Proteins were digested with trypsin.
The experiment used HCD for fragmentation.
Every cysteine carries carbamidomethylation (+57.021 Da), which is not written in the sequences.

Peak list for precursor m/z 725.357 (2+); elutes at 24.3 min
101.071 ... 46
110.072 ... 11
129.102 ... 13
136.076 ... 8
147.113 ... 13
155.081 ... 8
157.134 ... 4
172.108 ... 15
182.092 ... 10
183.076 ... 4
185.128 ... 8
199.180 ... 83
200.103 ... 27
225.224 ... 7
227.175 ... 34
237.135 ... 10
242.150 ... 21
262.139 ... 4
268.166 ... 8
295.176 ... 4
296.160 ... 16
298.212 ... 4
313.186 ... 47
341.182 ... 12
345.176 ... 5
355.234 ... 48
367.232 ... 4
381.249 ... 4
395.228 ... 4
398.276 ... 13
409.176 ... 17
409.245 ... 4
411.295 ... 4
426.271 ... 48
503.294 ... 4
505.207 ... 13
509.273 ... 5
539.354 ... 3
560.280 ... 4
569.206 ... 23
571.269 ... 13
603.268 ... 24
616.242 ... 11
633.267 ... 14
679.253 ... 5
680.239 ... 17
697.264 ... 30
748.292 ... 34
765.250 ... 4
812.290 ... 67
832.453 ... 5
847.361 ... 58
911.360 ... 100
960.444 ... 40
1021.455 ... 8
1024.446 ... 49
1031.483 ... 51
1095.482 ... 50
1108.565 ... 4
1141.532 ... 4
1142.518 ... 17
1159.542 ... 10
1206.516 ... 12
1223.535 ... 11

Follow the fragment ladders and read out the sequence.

The precursor has m/z 725.357 and charge 2+, which gives a neutral mass of 1448.699 Da.

y ions in order from the C-terminus, measured from water plus a proton (19.018):
y1 147.113: +128.095 = K
y2 262.139: +115.026 = D
y3 409.176: +147.037 = M(+15.99)
y4 569.206: +160.030 = C(+57.02)
y5 697.264: +128.058 = Q
y6 812.290: +115.026 = D
y7 911.360: +99.070 = V
y8 1024.446: +113.086 = L/I
y9 1095.482: +71.036 = A
y10 1223.535: +128.053 = Q
From the last y ion to the intact peptide (MH+): 226.17 = tentatively L/I + L/I

Here is the b series, read from the N-terminus and starting from a proton (1.007):
b2 227.175: +226.168 = tentatively L/I + L/I
b3 355.234: +128.059 = Q
b4 426.271: +71.037 = A
b5 539.354: +113.083 = L/I

Putting the steps together: [226.168]QALVDQCM(+15.99)DK. This is not a full sequence. Mass does not tell L from I, so L stands for either.

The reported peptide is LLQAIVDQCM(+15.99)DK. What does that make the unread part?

226.168 Da is LL, whose residues add up to 226.168.
Its calculated mass is 1448.700 Da, and the precursor gives 1448.699.

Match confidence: secure, 99%
Labelled peaks: {"101.071": "imm Q", "129.102": "y1-H2O", "147.113": "y1", "157.134": "internal AI-CO", "172.108": "internal QA-CO", "185.128": "internal AI", "199.180": "a2", "200.103": "internal QA", "227.175": "b2", "242.150": "internal LQ", "262.139": "y2", "313.186": "internal LQA", "345.176": "y3-CH4SO", "355.234": "b3", "398.276": "a4", "409.176": "y3", "409.245": "b4-NH3", "426.271": "b4", "505.207": "y4-CH4SO", "539.354": "b5", "569.206": "y4", "603.268": "y10-H2O²⁺", "633.267": "y5-CH4SO", "679.253": "y5-H2O", "680.239": "y5-NH3", "697.264": "y5", "748.292": "y6-CH4SO", "812.290": "y6", "847.361": "y7-CH4SO", "911.360": "y7", "960.444": "y8-CH4SO", "1024.446": "y8", "1031.483": "y9-CH4SO", "1095.482": "y9", "1159.542": "y10-CH4SO", "1206.516": "y10-NH3", "1223.535": "y10"}